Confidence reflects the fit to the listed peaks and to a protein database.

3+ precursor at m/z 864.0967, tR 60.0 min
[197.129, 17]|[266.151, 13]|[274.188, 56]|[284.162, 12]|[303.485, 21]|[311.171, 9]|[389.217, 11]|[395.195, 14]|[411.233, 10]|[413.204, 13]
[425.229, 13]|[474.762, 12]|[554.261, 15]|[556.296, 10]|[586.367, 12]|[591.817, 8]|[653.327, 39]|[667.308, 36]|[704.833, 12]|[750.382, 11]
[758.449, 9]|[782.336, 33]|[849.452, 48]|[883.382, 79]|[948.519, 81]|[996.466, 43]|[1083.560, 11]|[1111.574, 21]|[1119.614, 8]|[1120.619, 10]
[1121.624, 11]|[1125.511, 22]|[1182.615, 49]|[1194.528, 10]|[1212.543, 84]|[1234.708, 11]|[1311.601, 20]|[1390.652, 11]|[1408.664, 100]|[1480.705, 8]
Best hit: VPNVDQPVVYAPVSELTDYDDVR
Match probability: 95%
Could also be: PVNVDQPVVYAPVSELTDYDDVR - 5%
Modifications: none
Elemental formula: C115H176N28O40
Calculated mass: 2589.2599 Da
Backbone bonds with an ion: 17 of 22
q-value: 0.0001
Species: Drosophila melanogaster
Neutral mass: 2589.268 Da
Order not fixed by the main ion series: V1-P2, V4-Q6, Y19-D20, V22-R23
Peak identities under the best match:
[197.129, 17] [b2+]|[266.151, 13] [internal PVS-H2O]|[274.188, 56] [y2+]|[284.162, 12] [internal PVS]|[303.485, 21] [unknown]|[311.171, 9] [b3+]|[389.217, 11] [y3+]|[395.195, 14] [unknown]|[411.233, 10] [unknown]|[413.204, 13] [internal PVSE]
[425.229, 13] [unknown]|[474.762, 12] [unknown]|[554.261, 15] [internal PNVDQ]|[556.296, 10] [unknown]|[586.367, 12] [unknown]|[591.817, 8] [unknown]|[653.327, 39] [b6+]|[667.308, 36] [y5+]|[704.833, 12] [y12++]|[750.382, 11] [b7+]
[758.449, 9] [unknown]|[782.336, 33] [y6+]|[849.452, 48] [b8+]|[883.382, 79] [y7+]|[948.519, 81] [b9+]|[996.466, 43] [y8+]|[1083.560, 11] [unknown]|[1111.574, 21] [b10+]|[1119.614, 8] [unknown]|[1120.619, 10] [unknown]
[1121.624, 11] [unknown]|[1125.511, 22] [y9+]|[1182.615, 49] [b11+]|[1194.528, 10] [y10-H2O+]|[1212.543, 84] [y10+]|[1234.708, 11] [unknown]|[1311.601, 20] [y11+]|[1390.652, 11] [y12-H2O+]|[1408.664, 100] [y12+]|[1480.705, 8] [unknown]

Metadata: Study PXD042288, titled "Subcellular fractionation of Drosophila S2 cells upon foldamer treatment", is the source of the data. Sample origin: Drosophila melanogaster. Conditions of this sample: material: cultured cells; medium: Schneider's Drosophila medium; time: 48 h. For digestion, trypsin was used. Precursors were fragmented using HCD; instrument: Q Exactive HF.